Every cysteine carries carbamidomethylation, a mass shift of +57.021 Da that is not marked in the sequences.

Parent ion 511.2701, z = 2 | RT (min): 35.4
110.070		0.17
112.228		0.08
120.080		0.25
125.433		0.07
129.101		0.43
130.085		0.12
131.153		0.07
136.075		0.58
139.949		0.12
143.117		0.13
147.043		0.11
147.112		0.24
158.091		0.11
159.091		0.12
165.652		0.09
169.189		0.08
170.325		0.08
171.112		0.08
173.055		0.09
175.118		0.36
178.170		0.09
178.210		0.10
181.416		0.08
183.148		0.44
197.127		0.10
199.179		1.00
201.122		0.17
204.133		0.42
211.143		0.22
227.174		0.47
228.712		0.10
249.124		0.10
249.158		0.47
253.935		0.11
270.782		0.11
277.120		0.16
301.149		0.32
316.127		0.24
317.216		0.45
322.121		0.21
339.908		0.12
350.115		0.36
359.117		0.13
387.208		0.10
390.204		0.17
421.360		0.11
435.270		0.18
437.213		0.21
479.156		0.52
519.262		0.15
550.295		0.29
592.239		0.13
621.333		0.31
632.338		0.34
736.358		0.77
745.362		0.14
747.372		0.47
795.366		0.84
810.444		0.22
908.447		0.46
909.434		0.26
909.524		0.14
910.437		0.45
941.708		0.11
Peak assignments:
147.112	y1
204.133	y2
317.216	y3
632.338	y5
795.366	y6
908.447	y7
227.174	b2
390.204	b3
129.101	y1-H2O
130.085	y1-NH3
199.179	a2
479.156	int M[Dioxidation]WE
592.239	int LM[Dioxidation]WE
159.091	immonium W
Matches:
1) LLM[Dioxidation]WEIGK (90%)
Formula: C47H76N10O13S | Calculated mass: 1020.5314 Da | Error: -5.6 ppm | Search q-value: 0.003 | Protein: Aldehyde dehydrogenase (Fjoh_4869, A5FA99) | Location: 108-115 | Taxon: Flavobacterium johnsoniae | Precursor neutral mass: 1020.526 Da | Stretches of unproven order: W4-E5

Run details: Origin (species): Flavobacterium johnsoniae UW101. Recorded for this sample: strain: UW101; material: soluble fraction; extract: SDS-PAGE gel bands, trypsin digest. The digest was prepared with trypsin. The data come from Orbitrap Fusion Lumos.